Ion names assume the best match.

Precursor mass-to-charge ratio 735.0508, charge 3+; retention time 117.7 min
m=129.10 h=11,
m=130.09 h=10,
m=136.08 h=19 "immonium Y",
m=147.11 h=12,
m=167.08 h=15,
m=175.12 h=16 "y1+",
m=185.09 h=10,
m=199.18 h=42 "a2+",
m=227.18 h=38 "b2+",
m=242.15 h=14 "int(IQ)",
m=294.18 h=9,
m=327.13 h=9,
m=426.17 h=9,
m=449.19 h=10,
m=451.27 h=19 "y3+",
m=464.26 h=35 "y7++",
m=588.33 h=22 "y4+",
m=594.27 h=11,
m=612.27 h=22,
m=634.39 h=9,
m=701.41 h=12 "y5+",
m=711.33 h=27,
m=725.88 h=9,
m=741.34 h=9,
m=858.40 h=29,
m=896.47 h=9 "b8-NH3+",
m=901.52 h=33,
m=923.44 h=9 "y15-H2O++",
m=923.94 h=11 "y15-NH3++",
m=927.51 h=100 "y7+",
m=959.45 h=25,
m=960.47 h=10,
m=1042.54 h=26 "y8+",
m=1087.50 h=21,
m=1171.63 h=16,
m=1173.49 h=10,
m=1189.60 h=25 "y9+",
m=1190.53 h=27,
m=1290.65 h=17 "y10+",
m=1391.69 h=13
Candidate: ILIQTNETTFDPELHYIR
Probability correct: 0.99
Formula: C100H155N25O31 | Calculated mass: 2202.1321 Da | Mass error: -0.7 ppm | Explained intensity: 53% | Bond coverage: 9 of 17 | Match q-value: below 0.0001 | From protein: Uridine kinase (CELE_F19B6.1, H2L2A8) | Species: Caenorhabditis elegans | Observed mass: 2202.131 Da | Residues the ladder does not order: I3-T8, P12-E13, Y16-I17

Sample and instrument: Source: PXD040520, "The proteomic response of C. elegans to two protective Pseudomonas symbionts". Sample origin: Caenorhabditis elegans. Digestion was done with trypsin. Tandem mass spectra were obtained on Orbitrap Fusion Lumos by means of HCD fragmentation.